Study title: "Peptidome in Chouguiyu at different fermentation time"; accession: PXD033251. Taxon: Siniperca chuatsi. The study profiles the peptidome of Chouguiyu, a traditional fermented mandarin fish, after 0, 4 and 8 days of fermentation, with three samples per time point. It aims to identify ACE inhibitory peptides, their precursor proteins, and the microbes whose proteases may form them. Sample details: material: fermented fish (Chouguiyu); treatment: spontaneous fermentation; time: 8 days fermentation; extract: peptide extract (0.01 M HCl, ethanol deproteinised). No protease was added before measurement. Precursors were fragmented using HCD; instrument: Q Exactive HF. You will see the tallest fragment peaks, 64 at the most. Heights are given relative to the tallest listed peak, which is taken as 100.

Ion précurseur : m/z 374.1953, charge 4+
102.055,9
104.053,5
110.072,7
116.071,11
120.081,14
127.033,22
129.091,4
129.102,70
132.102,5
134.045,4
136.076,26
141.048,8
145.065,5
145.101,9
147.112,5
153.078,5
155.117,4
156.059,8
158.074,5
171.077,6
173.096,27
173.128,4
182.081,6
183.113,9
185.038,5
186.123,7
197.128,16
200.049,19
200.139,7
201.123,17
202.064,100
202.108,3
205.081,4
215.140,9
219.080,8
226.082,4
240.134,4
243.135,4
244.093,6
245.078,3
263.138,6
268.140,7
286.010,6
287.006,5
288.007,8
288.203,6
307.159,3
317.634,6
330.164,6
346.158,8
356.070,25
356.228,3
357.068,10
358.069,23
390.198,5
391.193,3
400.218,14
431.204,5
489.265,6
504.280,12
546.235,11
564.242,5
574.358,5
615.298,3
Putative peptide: ERYDLEAKVGKAD
How sure: highly likely
Mods: none; Elemental formula: C64H104N18O23; Calculated mass: 1492.7522 Da; Precursor error: -0.1 ppm; Intensity explained: 15%; Backbone bonds with an ion: 5 of 12; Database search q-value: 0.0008; Protein match: Troponin I (B9VJM2); Protein positions: 74-86; Measured neutral mass: 1492.752 Da
Fragment ions: [(102.055, "a1"), (134.045, "y1"), (136.076, "Imm-Y"), (205.081, "y2"), (268.140, "b2-H2O"), (330.164, "b5-H2O++"), (390.198, "y4"), (400.218, "y8-H2O++"), (431.204, "b3-H2O"), (489.265, "y5"), (546.235, "b4-H2O"), (564.242, "b4")]